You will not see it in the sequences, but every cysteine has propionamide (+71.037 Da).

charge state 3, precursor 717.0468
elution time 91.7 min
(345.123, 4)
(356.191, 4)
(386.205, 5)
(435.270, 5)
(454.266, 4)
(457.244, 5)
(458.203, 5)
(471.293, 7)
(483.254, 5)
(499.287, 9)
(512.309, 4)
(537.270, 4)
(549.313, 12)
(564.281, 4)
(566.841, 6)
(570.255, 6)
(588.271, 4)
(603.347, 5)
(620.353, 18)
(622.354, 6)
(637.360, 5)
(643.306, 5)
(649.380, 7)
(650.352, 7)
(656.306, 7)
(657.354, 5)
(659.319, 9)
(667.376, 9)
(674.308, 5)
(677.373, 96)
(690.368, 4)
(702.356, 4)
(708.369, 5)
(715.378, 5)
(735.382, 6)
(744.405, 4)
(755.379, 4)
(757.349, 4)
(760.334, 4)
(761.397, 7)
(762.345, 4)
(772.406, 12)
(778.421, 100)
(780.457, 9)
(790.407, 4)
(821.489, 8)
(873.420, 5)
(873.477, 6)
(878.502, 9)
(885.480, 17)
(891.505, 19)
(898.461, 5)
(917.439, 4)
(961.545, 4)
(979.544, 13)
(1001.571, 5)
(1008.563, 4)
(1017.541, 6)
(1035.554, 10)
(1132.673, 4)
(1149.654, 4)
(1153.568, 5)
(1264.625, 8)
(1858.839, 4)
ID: GITNLCVIGGDGSLTGANLFR (50%); alternatively GITNLCVIGGDGSLTGANIFR (50%)
I/L variants: identical fragment masses.
Precursor neutral mass: 2148.119 Da
Fragment assignments, assuming the first:
435.270 → y3 +LFR
549.313 → y4 +N
620.353 → y5 +A
677.373 → y6 +G
778.421 → y7 +T
891.505 → y8 +L
1035.554 → y10 +GS
1264.625 → y13 +GGD
386.205 → b4
499.287 → b5 +L
772.406 → b7 +CV
885.480 → b8 +I
761.397 → y7-NH3
1017.541 → y10-H2O
656.306 → b6-NH3
755.379 → b7-NH3
1153.568 → b12-H2O
471.293 → a5
744.405 → a7
356.191 → internal-GANL

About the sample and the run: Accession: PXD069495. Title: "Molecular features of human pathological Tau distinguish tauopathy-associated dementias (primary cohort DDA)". Organism: Homo sapiens. Experimental condition: material: cerebral cortex; clinical group: chronic traumatic encephalopathy; extract: sarkosyl-insoluble fraction. Digested with trypsin. Instrument for these spectra: timsTOF Pro.